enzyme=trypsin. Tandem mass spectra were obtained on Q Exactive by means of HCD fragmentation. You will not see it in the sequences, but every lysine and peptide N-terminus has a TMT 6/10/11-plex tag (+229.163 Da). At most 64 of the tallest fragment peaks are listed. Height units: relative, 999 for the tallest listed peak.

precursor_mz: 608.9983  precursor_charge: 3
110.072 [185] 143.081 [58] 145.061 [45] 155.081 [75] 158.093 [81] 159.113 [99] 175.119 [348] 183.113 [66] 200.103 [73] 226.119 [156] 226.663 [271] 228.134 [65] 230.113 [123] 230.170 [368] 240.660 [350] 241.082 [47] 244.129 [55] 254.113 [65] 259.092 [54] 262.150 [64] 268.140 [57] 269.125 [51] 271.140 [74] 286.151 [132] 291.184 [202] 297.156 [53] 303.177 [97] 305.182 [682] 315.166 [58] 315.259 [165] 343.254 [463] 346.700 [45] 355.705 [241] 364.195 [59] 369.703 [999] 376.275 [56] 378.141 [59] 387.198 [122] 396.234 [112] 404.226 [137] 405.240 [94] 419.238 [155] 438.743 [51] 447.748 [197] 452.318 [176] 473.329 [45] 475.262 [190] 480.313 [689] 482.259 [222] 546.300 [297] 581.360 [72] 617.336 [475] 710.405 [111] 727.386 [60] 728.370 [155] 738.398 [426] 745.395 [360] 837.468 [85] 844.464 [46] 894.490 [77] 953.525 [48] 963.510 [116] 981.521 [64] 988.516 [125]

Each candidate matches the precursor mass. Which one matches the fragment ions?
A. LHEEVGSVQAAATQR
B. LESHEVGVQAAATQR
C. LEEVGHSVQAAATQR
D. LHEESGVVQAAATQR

Candidate A. The b and y ion matches total 20 for A, 10 for B, 12 for C and 15 for D.

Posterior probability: 99%
Assigned peaks: 110.072 imm H; 143.081 int AA; 145.061 int GS; 158.093 y(1)-17; 175.119 y(1); 200.103 int QA; 226.119 int VGS-18; 228.134 int VQ; 230.113 int TQ; 230.170 whole tag; 240.660 b(2)(2+); 241.082 int EE-18; 244.129 int VGS; 259.092 int EE; 271.140 int QAA; 286.151 y(2)-17; 297.156 int SVQ-18; 303.177 y(2); 305.182 b(3)(2+); 315.166 int SVQ; 315.259 a(1); 343.254 b(1); 364.195 y(7)-18(2+); 369.703 b(4)(2+); 387.198 y(3)-17; 404.226 y(3); 419.238 b(5)(2+); 438.743 b(6)-18(2+); 447.748 b(6)(2+); 452.318 a(2); 475.262 y(4); 480.313 b(2); 482.259 b(7)-18(2+); 546.300 y(5); 581.360 a(3); 617.336 y(6); 710.405 a(4); 727.386 y(7)-18; 728.370 y(7)-17; 738.398 b(4); 745.395 y(7); 837.468 b(5); 844.464 y(8); 894.490 b(6); 953.525 a(7); 963.510 b(7)-18; 981.521 b(7); 988.516 y(10)